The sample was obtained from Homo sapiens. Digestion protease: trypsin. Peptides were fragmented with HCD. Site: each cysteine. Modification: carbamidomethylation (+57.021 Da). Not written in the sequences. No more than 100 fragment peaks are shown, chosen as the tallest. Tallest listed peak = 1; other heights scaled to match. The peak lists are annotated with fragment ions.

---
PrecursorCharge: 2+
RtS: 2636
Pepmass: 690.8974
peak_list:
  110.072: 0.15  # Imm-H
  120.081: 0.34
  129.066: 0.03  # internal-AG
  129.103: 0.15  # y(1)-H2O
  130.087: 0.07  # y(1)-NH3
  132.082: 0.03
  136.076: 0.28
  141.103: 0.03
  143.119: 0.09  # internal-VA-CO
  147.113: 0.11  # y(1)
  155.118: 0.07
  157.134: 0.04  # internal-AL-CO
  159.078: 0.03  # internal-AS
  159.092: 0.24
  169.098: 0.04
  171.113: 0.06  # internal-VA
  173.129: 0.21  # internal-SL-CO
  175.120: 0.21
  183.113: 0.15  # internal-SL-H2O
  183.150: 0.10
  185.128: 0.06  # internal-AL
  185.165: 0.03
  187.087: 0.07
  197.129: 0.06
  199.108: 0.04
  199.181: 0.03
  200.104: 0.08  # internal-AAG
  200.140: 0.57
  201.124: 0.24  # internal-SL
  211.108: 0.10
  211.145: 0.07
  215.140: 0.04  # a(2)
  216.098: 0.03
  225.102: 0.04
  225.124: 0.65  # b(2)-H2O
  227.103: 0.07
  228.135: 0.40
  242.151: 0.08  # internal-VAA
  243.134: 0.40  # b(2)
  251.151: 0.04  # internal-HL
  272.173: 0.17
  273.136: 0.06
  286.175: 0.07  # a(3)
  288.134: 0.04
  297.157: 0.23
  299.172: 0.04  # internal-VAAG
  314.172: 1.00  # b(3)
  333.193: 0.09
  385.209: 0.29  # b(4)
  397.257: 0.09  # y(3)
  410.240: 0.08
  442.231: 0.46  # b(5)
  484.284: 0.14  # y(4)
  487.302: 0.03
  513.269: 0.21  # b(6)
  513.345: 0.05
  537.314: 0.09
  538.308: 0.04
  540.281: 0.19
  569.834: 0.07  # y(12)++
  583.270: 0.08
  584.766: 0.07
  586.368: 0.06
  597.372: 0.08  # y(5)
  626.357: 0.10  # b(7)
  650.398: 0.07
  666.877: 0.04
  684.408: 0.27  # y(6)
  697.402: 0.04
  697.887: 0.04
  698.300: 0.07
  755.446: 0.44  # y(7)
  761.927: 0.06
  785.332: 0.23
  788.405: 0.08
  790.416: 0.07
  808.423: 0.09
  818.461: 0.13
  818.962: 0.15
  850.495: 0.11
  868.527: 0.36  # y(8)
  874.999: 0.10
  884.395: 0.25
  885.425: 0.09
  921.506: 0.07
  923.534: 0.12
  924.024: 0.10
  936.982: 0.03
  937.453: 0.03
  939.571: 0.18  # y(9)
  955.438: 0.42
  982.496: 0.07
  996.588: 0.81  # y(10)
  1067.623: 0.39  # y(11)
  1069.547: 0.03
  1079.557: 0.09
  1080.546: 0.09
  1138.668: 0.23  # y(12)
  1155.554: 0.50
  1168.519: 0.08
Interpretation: [Acetyl]-TVAAGALASLSHLK
Confidence in the match: confident
Runners-up: none
Mass error: +2.2 ppm; Share of listed intensity explained: 52%; Taxon: Homo sapiens; Precursor neutral mass: 1379.780 Da; Stretches of unproven order: T1-V2, H12-L13